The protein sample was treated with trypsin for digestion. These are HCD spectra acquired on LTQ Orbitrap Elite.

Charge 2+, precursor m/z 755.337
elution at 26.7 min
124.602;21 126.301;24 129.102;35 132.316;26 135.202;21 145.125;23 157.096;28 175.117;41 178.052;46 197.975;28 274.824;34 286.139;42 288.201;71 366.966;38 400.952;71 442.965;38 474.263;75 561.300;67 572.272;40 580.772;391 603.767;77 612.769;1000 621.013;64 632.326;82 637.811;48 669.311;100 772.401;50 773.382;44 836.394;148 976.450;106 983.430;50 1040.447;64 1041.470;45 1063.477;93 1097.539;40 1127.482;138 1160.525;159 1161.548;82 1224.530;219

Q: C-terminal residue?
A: R, that is, arginine.

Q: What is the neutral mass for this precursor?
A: That works out to 1508.659 Da: (m/z − 1.00728) × 2.

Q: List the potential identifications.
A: GDLPSGM[+15.9949]GM[+15.9949]ASGELR
How sure: confident, 99%

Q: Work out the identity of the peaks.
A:
| m/z | ion |
|---|---|
| 175.117 | y1 |
| 286.139 | b3 |
| 288.201 | y2 |
| 474.263 | y4 |
| 561.300 | y5 |
| 580.772 | y12-CH4SO++ |
| 603.767 | y12-H2O++ |
| 612.769 | y12++ |
| 632.326 | y6 |
| 669.311 | y13++ |
| 836.394 | y8 |
| 976.450 | y10-CH4SO |
| 983.430 | y9 |
| 1040.447 | y10 |
| 1063.477 | y11-CH4SO |
| 1127.482 | y11 |
| 1160.525 | y12-CH4SO |
| 1224.530 | y12 |

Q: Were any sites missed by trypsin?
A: No missed sites.

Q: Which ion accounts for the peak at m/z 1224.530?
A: m/z 1224.530, ion y12, the last 12 residues (PSGMGMASGELR), charge 1+.